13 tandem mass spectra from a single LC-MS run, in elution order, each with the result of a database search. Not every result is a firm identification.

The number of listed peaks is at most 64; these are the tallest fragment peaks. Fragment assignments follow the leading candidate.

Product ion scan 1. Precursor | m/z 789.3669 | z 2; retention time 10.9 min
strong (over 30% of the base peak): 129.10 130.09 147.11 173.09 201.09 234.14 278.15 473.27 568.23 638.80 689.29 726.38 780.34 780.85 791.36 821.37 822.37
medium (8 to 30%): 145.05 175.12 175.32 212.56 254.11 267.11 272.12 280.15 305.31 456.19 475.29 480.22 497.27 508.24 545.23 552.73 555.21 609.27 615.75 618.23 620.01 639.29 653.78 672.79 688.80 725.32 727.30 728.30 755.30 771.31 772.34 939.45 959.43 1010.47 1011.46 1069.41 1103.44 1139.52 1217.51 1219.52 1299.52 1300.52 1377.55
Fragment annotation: 129.10 [y1-H2O], 130.09 [y1-NH3], 147.11 [y1], 173.09 [b2], 234.14 [y2], 254.11 [int. EAA-H2O], 272.12 [int. EAA], 475.29 [y4], 568.23 [b5], 638.80 [y11^2], 672.79 [b12^2], 780.34 [parent-H2O^2], 780.85 [parent-NH3^2], 939.45 [y8], 1010.47 [y9], 1103.44 [b10], 1139.52 [y10]
Candidate: TAEHEAAQQDLQSK and a sodium ion in place of a proton (+21.982 Da), position not fixed by the fragments, probability 90%

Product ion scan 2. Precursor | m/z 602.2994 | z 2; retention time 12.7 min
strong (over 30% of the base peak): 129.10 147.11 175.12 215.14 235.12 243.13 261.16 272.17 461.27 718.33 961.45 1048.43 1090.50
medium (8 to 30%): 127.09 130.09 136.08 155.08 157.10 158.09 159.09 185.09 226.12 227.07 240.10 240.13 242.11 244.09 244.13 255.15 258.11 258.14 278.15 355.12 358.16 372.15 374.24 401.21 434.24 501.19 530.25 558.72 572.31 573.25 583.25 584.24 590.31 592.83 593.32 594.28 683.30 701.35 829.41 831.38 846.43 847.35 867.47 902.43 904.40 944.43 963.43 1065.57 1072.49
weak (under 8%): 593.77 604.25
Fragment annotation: 129.10 [y1-H2O], 130.09 [y1-NH3], 147.11 [y1], 215.14 [a2], 240.10 [int. QE-H2O], 243.13 [b2], 244.09 [int. DQ], 244.13 [y2-NH3], 258.11 [int. QE], 261.16 [y2], 358.16 [b3], 372.15 [int. DQQ], 374.24 [y3], 461.27 [y4], 501.19 [int. EDQQ], 590.31 [y5], 701.35 [y6-NH3], 829.41 [y7-NH3], 846.43 [y7], 944.43 [y8-NH3], 1072.49 [y9-H2O], 1090.50 [y9]
Candidate: IEDQQESLNK, probability 99%
Theoretical neutral mass: 1202.5779 Da
Precursor error: +5.3 ppm

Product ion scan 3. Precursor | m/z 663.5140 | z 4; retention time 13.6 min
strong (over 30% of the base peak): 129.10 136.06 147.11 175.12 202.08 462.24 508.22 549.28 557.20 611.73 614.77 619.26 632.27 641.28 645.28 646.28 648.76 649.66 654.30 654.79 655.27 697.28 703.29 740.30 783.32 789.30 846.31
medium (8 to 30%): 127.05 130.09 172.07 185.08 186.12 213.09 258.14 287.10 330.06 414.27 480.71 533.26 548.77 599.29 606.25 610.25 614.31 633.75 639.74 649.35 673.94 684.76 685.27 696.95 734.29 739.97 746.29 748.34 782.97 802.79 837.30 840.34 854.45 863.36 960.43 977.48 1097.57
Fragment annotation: 129.10 [y1-H2O], 130.09 [y1-NH3], 147.11 [y1], 172.07 [b3], 258.14 [y2-NH3], 287.10 [b4], 480.71 [y8^2], 533.26 [y4], 633.75 [b13-NH3^2], 673.94 [y18^3], 684.76 [y12^2], 685.27 [y12^2 M+1], 734.29 [y13^2], 748.34 [y6], 802.79 [b16^2], 837.30 [b17-H2O^2], 840.34 [y15-NH3^2], 846.31 [b17^2], 863.36 [y7], 960.43 [y8]
Candidate: GGGDEESGEHTQVPADSPDSQEEQK with a calcium ion in place of two protons (+37.947 Da); the site is not settled, probability 40%

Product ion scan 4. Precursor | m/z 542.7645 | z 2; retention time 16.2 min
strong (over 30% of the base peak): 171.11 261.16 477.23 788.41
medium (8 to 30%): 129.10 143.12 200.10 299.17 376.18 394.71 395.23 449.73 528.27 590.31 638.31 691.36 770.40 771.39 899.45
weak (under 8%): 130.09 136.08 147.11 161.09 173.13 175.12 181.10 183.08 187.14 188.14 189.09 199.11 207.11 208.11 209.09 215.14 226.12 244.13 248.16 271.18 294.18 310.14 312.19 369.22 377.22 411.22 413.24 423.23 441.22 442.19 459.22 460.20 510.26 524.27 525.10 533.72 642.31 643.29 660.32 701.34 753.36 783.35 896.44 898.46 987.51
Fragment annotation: 129.10 [y1-H2O], 130.09 [y1-NH3], 136.08 [imm(Y)], 147.11 [y1], 161.09 [a2], 189.09 [b2], 248.16 [y2], 411.22 [y3], 783.35 [y6], 896.44 [y7]
Candidate: TSLNEEYTK, probability 80%

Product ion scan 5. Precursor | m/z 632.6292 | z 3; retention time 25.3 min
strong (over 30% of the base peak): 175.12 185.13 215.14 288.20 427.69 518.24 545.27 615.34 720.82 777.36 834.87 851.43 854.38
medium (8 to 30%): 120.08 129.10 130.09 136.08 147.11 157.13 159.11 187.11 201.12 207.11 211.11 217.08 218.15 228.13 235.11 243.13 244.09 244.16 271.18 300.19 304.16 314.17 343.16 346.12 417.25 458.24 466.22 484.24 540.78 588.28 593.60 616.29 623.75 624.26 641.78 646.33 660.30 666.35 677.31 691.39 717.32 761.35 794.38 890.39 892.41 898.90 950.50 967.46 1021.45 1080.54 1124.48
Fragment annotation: none made
Candidate: unassigned

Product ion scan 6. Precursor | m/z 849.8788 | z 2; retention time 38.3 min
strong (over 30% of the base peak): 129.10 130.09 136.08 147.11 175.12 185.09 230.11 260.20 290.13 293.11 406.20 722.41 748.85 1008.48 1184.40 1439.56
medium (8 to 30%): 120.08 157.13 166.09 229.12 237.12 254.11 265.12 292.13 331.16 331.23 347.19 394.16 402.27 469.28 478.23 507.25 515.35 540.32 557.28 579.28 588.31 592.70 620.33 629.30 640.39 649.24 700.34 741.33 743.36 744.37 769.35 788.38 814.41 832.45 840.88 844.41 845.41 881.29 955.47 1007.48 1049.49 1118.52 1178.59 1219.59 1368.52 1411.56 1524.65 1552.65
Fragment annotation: 129.10 [y1-H2O], 130.09 [y1-NH3], 136.08 [imm(Y)], 147.11 [y1], 260.20 [y2], 331.23 [y3], 402.27 [y4], 478.23 [y9^2], 515.35 [y5], 748.85 [y14^2], 881.29 [b8], 955.47 [y9], 1118.52 [y10], 1184.40 [b11], 1219.59 [y11], 1368.52 [b13], 1411.56 [a14], 1439.56 [b14], 1524.65 [a15], 1552.65 [b15]
Candidate: SDGGYTYDTSDLAAIK, carrying a sodium ion in place of a proton (+21.982 Da) at an undetermined site, probability 90%

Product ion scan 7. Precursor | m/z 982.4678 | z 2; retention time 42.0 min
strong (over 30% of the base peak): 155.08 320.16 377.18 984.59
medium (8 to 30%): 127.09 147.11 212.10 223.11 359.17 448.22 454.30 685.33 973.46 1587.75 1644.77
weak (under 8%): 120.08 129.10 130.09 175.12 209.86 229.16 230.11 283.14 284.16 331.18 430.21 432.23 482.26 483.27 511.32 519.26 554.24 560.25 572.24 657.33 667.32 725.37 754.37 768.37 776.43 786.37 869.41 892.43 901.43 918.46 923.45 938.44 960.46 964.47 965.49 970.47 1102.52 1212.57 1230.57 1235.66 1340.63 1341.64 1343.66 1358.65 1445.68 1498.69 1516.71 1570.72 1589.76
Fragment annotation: 120.08 [imm(F)], 127.09 [int. GP-CO], 155.08 [int. GP], 212.10 [int. GPG], 223.11 [y2], 230.11 [int. ASA], 283.14 [int. AGPG], 320.16 [y3], 359.17 [y4-H2O], 377.18 [y4], 448.22 [y5], 519.26 [y6], 554.24 [b5-H2O], 572.24 [b5], 657.33 [a6], 667.32 [b6-H2O], 685.33 [b6], 768.37 [b7-H2O], 786.37 [b7], 869.41 [b8-H2O], 970.47 [b9-H2O], 973.46 [parent-H2O^2], 1102.52 [b10], 1212.57 [b11-H2O], 1230.57 [b11], 1340.63 [b13-H2O], 1341.64 [b13-H2O M+1], 1358.65 [b13], 1445.68 [b14], 1498.69 [b15-H2O], 1516.71 [b15], 1570.72 [b16-NH3], 1587.75 [b16], 1644.77 [b17]
Candidate: ETGFHLTTTNQGASAAGPGF, probability 99%
Theoretical neutral mass: 1962.9072 Da
Precursor error: +7.1 ppm

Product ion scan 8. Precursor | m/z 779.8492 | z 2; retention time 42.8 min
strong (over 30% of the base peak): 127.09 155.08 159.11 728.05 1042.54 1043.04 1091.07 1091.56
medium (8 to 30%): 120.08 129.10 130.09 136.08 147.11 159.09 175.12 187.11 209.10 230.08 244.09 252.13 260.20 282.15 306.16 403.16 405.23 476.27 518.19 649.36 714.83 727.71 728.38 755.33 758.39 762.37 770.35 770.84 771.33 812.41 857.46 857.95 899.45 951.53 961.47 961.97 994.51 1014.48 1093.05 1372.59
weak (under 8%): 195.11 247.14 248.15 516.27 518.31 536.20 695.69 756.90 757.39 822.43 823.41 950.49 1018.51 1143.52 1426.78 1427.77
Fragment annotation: 136.08 [imm(Y)], 159.11 [a2], 175.12 [y1], 187.11 [b2], 306.16 [y2], 405.23 [y3], 518.31 [y4], 770.84 [parent-H2O^2], 771.33 [parent-NH3^2], 812.41 [y6], 899.45 [y7], 1014.48 [y8], 1143.52 [y9], 1372.59 [y11]
Candidate: SVDNEDSYMLVMR, probability 99%
Theoretical neutral mass: 1557.6803 Da
Precursor error: +2.3 ppm

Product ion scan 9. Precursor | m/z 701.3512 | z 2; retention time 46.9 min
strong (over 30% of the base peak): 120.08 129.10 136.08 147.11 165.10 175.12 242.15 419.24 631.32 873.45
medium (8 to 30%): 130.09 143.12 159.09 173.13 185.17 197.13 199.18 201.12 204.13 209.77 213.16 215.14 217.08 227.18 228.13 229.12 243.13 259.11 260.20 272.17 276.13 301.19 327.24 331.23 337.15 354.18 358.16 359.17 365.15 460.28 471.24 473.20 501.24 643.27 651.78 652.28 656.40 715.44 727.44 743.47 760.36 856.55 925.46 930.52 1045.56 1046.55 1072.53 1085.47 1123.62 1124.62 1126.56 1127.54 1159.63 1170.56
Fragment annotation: 120.08 [imm(F)], 129.10 [y1-H2O], 130.09 [y1-NH3], 147.11 [y1], 204.13 [y2], 217.08 [b2], 242.15 [int. AIG], 925.46 [y9], 1072.53 [y10], 1085.47 [b10]
Candidate: TDIFGVEETAIGK, carrying a sodium ion in place of a proton (+21.982 Da) at an undetermined site, probability 90%

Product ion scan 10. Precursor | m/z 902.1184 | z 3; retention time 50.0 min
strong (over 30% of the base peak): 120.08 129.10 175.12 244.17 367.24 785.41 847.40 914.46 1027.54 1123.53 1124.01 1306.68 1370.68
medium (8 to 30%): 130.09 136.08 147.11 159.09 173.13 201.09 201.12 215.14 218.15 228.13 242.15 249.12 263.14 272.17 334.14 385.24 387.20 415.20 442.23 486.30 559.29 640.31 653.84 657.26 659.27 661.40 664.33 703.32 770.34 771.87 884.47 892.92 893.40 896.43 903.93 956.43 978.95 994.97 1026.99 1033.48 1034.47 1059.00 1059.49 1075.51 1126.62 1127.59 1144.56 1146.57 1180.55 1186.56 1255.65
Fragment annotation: none made
Candidate: no confident match

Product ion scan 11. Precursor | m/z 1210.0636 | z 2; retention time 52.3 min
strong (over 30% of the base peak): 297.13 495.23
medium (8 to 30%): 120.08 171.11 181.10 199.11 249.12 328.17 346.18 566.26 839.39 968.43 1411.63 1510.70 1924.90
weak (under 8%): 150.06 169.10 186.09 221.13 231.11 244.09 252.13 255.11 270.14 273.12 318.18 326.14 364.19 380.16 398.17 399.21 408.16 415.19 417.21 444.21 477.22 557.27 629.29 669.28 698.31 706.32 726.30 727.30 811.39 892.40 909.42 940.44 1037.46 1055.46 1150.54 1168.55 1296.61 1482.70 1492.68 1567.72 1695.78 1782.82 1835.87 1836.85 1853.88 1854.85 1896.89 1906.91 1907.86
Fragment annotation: 120.08 [imm(F)], 150.06 [y1], 169.10 [int. AP], 171.11 [b2], 181.10 [int. PT-H2O], 186.09 [int. GQ], 199.11 [int. PT], 221.13 [int. TF-CO], 231.11 [int. TF-H2O], 244.09 [int. QD], 249.12 [int. TF], 252.13 [int. APT-H2O], 255.11 [int. GQS-H2O], 270.14 [int. APT], 273.12 [int. GQS], 297.13 [y2], 328.17 [int. PTF-H2O], 346.18 [int. PTF], 398.17 [y3], 417.21 [int. APTF], 444.21 [int. SLQD], 477.22 [y4-H2O], 495.23 [y4], 566.26 [y5], 698.31 [a7], 706.32 [b13^2], 726.30 [b7], 811.39 [a8], 839.39 [b8], 909.42 [y9], 940.44 [a9], 968.43 [b9], 1037.46 [b10-H2O], 1055.46 [b10], 1150.54 [b11-H2O], 1168.55 [b11], 1296.61 [b12], 1411.63 [b13], 1482.70 [a14], 1492.68 [b14-H2O], 1510.70 [b14], 1567.72 [b15], 1695.78 [b16], 1782.82 [b17], 1896.89 [a19], 1907.86 [b19-NH3], 1924.90 [b19]
Candidate: GISEDSHLESLQDVGQSAAPTFM, probability 99%
Theoretical neutral mass: 2418.1009 Da
Precursor error: +4.8 ppm

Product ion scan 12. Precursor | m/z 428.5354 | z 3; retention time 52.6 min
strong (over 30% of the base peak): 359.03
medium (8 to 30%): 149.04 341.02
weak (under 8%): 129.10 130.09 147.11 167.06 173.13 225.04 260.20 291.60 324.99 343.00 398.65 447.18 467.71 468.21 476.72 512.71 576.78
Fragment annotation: 129.10 [y1-H2O], 130.09 [y1-NH3], 147.11 [y1], 260.20 [y2], 467.71 [y8-H2O^2], 468.21 [y8-NH3^2], 476.72 [y8^2], 576.78 [y10^2]
Candidate: MSLPDVDLDLK with a calcium ion in place of two protons (+37.947 Da) (unlocalised), probability 40%

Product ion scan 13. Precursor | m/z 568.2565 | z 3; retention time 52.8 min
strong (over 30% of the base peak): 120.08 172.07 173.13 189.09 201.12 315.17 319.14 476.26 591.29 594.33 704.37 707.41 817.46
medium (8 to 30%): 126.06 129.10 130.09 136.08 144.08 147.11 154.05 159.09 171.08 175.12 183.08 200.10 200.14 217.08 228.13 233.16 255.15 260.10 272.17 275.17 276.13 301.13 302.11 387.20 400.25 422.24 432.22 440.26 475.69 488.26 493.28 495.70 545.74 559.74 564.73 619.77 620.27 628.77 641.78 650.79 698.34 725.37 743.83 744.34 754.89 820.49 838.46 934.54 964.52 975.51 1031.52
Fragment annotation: none made
Candidate: no confident match

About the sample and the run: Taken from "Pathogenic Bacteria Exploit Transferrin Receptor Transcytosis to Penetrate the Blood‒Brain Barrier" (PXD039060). The sample originates from Homo sapiens. Conditions of this sample: strain: HBMEC (human brain microvascular endothelial cells). Protease for the digest: trypsin. Instrument: Q Exactive HF, HCD.